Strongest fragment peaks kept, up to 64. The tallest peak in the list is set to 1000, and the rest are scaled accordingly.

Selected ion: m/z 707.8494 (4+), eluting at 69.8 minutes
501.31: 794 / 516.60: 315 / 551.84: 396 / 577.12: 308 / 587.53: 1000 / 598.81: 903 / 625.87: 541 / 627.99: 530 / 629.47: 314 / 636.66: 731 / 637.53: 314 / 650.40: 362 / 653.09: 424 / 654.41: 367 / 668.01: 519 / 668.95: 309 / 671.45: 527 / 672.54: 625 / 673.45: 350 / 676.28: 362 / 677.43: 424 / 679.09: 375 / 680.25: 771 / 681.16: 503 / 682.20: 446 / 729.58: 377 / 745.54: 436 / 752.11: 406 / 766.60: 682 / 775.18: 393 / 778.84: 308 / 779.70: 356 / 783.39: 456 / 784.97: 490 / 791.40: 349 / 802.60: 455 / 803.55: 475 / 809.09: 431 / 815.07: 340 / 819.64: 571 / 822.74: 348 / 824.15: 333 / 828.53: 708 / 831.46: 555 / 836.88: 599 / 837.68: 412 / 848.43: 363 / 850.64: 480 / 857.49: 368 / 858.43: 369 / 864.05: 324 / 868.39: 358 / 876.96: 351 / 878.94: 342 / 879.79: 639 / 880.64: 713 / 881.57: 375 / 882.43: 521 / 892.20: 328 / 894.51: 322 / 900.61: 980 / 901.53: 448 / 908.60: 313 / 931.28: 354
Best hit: NMITGTAPLDGC(cam)ILVVAANDGPM(ox)PQTR - 90%
PTMs: carbamidomethylation on C12 and oxidation on M23; Molecular formula: C118H198N34O40S3; Theoretical neutral mass: 2827.3667 Da; Precursor error: +0.6 ppm; Explained intensity: 10%; Bond coverage: 6 of 26; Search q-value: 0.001; Observed mass: 2827.368 Da; Stretches of unproven order: N1-L14, A18-G21, P22-M23, P24-R27
Fragment matches: 501.31 [y4]; 745.54 [y6]; 729.58 [b14++]; 778.84 [b15++]; 828.53 [b16++]; 864.05 [b17++]

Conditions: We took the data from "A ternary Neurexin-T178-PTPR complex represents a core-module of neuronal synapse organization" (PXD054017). The study covers Mus musculus and Rattus norvegicus. Recorded for this sample: material: brain membrane fraction; treatment: affinity purification with anti-NRX1-3; method: Orbitrap Elite, CID top10. Proteolysis: trypsin. Fragments were measured at unit resolution, so match them within 0.5 m/z.